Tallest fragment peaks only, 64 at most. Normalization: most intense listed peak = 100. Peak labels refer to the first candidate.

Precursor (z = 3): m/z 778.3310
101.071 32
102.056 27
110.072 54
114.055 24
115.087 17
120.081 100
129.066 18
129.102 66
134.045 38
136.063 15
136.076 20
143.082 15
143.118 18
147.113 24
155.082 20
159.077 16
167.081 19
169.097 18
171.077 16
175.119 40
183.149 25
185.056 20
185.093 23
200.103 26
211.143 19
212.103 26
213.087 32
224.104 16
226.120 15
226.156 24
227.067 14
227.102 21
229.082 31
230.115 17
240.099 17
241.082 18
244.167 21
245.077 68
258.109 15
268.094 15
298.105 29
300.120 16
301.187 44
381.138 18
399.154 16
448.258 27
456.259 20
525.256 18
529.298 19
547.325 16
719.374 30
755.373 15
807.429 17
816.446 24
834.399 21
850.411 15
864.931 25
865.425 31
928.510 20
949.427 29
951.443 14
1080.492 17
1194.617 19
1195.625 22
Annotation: 147.113 = y1 +K; 244.167 = y2 +P; 301.187 = y3 +G; 448.258 = y4 +F; 547.325 = y5 +V; 719.374 = y7 +GD; 834.399 = y8 +D; 949.427 = y9 +D; 456.259 = b4; 755.373 = b7 +PDS; 129.102 = y1-H2O; 226.156 = y2-H2O; 120.081 = b2-H2O++; 300.120 = internal PDS; 101.071 = imm. Q; 102.056 = imm. E
Likeliest peptide: KQQAPDSFAS[Phospho]DEDDGDVFGPK
Confidence in the match: 0.80
Alternative assignments: KQQAPDS[Phospho]FASDEDDGDVFGPK - 0.10

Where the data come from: organism=Neurospora crassa. Proteins were digested with trypsin. Spectra were acquired on Q Exactive.